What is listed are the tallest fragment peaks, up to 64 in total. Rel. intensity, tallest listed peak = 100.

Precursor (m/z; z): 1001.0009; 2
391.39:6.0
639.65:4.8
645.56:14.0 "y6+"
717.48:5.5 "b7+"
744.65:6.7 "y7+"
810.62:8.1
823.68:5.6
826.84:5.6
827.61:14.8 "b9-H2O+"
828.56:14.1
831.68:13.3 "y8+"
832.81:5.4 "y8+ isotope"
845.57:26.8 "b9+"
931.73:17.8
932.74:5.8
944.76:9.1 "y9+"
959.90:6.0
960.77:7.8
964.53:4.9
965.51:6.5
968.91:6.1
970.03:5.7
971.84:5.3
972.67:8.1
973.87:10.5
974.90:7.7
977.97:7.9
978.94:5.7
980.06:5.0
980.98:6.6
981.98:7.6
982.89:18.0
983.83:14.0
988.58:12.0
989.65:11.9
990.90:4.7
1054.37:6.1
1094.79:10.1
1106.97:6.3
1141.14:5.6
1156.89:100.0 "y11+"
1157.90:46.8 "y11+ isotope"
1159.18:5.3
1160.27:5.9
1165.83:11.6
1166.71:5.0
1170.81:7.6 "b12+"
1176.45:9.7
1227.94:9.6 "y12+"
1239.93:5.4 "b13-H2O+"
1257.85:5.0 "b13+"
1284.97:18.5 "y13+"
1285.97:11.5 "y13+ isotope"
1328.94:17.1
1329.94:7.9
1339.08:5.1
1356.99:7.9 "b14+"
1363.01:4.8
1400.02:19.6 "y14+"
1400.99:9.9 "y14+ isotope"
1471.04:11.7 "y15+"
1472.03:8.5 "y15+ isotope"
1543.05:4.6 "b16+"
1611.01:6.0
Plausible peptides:
- SSENLADGAPDLSVSVNGLR, probability 0.99
Formula: C82H137N25O33
Error: +3.1 ppm
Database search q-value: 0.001
Species: Selaginella moellendorffii
Precursor neutral mass: 1999.987 Da
Cleavage: one end was not made by the enzyme
Order taken from the database: S1-L5, P10-D11, S15-V16, N17-R20

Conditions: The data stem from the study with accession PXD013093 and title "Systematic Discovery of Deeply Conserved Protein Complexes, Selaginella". Species of origin: Selaginella moellendorffii. The sample: run type: fraction series; material: green tissue; extract: native protein extract, size exclusion chromatography; fraction: SEC fraction 23. Protein digestion was performed with trypsin. Instrument: Orbitrap Fusion Lumos. Fragment masses are of low resolution, good to about 0.5 m/z.